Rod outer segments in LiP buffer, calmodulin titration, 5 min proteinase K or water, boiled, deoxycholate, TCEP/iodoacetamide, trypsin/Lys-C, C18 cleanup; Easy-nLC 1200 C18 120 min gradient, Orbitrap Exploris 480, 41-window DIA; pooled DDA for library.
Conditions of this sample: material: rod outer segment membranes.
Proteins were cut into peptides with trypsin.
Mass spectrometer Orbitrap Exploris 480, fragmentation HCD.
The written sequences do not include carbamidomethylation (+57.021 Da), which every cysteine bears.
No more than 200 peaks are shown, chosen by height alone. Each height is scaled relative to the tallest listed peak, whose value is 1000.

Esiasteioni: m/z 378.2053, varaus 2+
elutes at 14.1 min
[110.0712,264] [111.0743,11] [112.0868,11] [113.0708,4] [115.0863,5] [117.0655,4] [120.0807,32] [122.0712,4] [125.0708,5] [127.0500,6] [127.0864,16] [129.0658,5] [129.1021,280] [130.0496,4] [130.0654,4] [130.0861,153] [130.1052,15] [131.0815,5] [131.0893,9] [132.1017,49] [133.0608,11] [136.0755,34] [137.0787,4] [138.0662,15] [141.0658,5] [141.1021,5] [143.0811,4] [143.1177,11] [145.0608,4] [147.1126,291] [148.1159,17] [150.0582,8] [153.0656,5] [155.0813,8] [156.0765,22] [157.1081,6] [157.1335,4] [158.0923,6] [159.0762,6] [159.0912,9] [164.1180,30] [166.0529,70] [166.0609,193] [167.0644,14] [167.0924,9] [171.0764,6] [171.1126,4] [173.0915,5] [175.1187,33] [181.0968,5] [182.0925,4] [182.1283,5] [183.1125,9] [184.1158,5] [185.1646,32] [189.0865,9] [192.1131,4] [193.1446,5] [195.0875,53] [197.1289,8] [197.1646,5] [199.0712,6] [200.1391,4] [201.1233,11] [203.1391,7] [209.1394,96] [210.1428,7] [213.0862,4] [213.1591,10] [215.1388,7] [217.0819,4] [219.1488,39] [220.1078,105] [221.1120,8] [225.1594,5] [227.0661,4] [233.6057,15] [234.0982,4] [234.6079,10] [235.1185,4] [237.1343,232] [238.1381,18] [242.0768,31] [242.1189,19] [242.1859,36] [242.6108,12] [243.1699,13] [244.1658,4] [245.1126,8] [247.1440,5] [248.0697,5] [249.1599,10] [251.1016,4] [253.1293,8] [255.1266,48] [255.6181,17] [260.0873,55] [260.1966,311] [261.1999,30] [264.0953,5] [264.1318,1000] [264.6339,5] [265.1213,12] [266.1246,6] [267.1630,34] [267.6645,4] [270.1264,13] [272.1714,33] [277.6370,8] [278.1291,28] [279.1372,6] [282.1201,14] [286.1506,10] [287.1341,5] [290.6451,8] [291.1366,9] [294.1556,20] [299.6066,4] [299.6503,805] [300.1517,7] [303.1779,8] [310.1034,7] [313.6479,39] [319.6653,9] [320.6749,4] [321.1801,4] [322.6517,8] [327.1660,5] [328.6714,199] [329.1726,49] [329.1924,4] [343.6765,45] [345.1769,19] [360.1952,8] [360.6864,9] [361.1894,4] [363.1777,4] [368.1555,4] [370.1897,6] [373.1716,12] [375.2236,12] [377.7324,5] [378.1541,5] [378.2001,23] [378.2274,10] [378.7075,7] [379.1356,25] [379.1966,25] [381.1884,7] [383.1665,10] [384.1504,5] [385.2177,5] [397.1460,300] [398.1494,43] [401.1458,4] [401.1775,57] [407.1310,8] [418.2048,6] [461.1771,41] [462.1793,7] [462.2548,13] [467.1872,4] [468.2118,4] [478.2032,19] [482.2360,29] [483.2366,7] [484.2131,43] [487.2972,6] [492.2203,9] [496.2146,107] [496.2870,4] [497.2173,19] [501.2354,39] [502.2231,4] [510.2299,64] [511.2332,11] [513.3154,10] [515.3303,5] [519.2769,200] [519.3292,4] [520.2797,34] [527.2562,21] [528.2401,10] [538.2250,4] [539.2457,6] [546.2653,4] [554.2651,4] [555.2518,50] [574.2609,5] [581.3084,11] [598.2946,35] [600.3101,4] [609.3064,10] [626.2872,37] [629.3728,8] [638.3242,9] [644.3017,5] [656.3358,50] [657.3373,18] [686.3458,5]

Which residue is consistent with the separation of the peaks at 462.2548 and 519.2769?
That is a gap of 57.0221, so it matches glycine (G) (residue mass 57.0215).

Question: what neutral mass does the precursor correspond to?
First m/z − 1.00728, then × 2: 754.396 Da.

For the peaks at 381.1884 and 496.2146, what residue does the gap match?
The interval measures 115.0262 and matches aspartate (D), residue mass 115.0269.

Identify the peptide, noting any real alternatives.
#1 VHGSDLK	0.99

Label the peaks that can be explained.
- 260.20: y2
- 397.15: internal-HGSD
- 147.11: y1
- 129.10: y1-H2O
- 110.07: imm H
- 237.13: b2
- 519.28: y5
- 328.67: y6++
- 130.09: y1-NH3
- 496.21: b5
- 209.14: a2
- 260.09: internal-GSD
- 656.34: y6
- 329.17: y6++ isotope
- 398.15: internal-HGSD isotope
- 242.19: y2-H2O
- 520.28: y5 isotope
- 242.08: internal-GSD-H2O
- 261.20: y2 isotope
- 294.16: b3
- 497.22: b5 isotope
- 478.20: b5-H2O
- 238.14: b2 isotope
- 657.34: y6 isotope
- 148.12: y1 isotope
- 282.12: internal-HGS
- 462.25: y4
- 243.17: y2-NH3
- 375.22: y3
- 373.17: internal-GSDL
- 111.07: imm H isotope
- 131.09: y1-NH3 isotope
- 638.32: y6-H2O
- 319.67: y6-H2O++
- 210.14: a2 isotope
- 381.19: b4
- 182.09: b4-H2O++
- 363.18: b4-H2O

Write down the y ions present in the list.
y1, y2, y3, y4, y5 and y6.

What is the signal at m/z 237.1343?
m/z 237.1343 is assigned as b2, that is, the first 2 residues (VH), charge 1+.

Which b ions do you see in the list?
b2, b3, b4 and b5.